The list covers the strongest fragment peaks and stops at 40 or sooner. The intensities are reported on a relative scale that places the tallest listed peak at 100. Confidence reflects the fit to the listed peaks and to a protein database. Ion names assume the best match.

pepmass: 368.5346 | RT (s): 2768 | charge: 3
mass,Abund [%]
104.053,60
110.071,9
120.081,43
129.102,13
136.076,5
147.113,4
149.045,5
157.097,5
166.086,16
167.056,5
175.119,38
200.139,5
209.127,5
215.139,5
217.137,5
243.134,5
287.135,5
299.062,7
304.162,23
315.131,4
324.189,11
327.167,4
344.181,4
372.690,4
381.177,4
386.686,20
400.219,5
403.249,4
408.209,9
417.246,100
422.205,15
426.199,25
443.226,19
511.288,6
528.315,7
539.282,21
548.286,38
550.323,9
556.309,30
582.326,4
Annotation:
mz,ion
104.053,immonium M
175.119,y1
200.139,b2
209.127,y3²⁺
215.139,internal LE-CO
243.134,internal LE
287.135,y2-NH3
304.162,y2
315.131,internal AEN
344.181,b6²⁺
400.219,y3-NH3
417.246,y3
426.199,b4-NH3
443.226,b4
528.315,a5
539.282,b5-NH3
548.286,y4
556.309,b5
Putative IDs:
* KAENLMLER (99%)
Modified residues: none
Molecular formula: C46H82N14O15S
Error: +1.3 ppm
Bonds covered: 6 of 8

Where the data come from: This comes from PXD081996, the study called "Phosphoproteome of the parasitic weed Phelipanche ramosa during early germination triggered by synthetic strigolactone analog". The protease here was trypsin. Fragment spectra were generated by HCD and measured on Orbitrap Exploris 240.